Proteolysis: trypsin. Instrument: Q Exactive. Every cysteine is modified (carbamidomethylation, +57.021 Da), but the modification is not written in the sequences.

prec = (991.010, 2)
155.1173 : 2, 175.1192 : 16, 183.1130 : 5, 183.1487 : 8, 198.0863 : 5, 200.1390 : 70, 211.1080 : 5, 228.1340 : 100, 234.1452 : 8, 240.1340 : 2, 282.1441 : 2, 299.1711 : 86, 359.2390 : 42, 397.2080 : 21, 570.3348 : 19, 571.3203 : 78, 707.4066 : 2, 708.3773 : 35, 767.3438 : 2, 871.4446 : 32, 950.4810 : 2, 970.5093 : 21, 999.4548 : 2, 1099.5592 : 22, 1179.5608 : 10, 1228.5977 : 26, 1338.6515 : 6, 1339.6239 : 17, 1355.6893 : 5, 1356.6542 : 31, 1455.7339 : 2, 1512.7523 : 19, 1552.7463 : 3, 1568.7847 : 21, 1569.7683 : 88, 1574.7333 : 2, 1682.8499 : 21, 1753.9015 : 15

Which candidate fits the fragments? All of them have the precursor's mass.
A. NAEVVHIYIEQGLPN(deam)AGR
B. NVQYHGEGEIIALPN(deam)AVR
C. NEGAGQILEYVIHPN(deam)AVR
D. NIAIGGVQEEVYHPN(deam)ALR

NIAIGGVQEEVYHPN(deam)ALR, candidate D. Looking at matched b and y ions, we get 1 for A, 1 for B, 1 for C and 16 for D.

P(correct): 98%
Labelled peaks: 175.1192 y1, 200.1390 a2, 211.1080 b2-NH3, 228.1340 b2, 282.1441 b3-NH3, 299.1711 b3, 359.2390 y3, 397.2080 internal PN(deam)AL, 571.3203 y5, 708.3773 y6, 871.4446 y7, 970.5093 y8, 1099.5592 y9, 1228.5977 y10, 1338.6515 y11-H2O, 1339.6239 y11-NH3, 1356.6542 y11, 1455.7339 y12, 1512.7523 y13, 1552.7463 y14-NH3, 1569.7683 y14, 1682.8499 y15, 1753.9015 y16